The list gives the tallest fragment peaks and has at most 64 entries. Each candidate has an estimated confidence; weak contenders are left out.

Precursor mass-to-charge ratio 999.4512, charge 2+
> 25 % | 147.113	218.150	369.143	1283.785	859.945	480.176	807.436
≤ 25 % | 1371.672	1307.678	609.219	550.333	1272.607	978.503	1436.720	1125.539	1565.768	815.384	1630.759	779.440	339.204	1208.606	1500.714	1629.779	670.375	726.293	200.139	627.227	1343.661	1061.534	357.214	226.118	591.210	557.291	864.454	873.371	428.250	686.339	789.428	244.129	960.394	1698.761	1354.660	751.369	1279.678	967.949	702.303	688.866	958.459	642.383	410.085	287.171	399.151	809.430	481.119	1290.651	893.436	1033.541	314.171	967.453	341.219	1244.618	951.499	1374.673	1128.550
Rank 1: DKLAELHGNM[Oxidation]FVEEC[Trioxidation]AK
Conf.: 90%
PTMs: oxidation on M10 and trioxidation on C15
Calculated monoisotopic mass: 1996.8870 Da
Mass error: +0.4 ppm
Explained intensity: 72%
Protein match: NAD-dependent protein deacylase sirtuin-6 (SIRT6, Q8N6T7)
Observed mass: 1996.888 Da
Order taken from the database: D1-K2
Ion assignments:
* 147.113 = y1
* 218.150 = y2
* 369.143 = y3
* 627.227 = y5
* 726.293 = y6
* 873.371 = y7
* 244.129 = b2
* 357.214 = b3
* 428.250 = b4
* 557.291 = b5
* 670.375 = b6
* 807.436 = b7
* 864.454 = b8
* 978.503 = b9
* 1125.539 = b10
* 1272.607 = b11
* 1371.672 = b12
* 686.339 = b12(2+)
* 1500.714 = b13
* 815.384 = b14(2+)
* 200.139 = y2-H2O
* 480.176 = y4-H2O
* 609.219 = y5-H2O
* 226.118 = b2-H2O
* 339.204 = b3-H2O
* 789.428 = b7-H2O
* 1061.534 = b10-CH4SO
* 1208.606 = b11-CH4SO
* 1307.678 = b12-CH4SO
* 1354.660 = b12-NH3
* 1436.720 = b13-CH4SO
* 1565.768 = b14-CH4SO
* 642.383 = a6
* 779.440 = a7
* 967.453 = precursor-CH4SO(2+)
* 314.171 = int(LAE)
* 410.085 = int(EEC[Trioxidation])
* 967.949 = precursor-CH4SO(2+) 13C

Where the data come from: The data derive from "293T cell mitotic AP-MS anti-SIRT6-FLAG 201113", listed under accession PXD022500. Organism(s): Homo sapiens. Experimental condition: strain: HEK293T; material: cells; treatment: paclitaxel (mitotic arrest); time: mitosis; medium: DMEM with 10% fetal bovine serum; extract: anti-FLAG immunoprecipitation, in-gel digest. The digesting enzyme was trypsin. Setup: Q Exactive HF, HCD.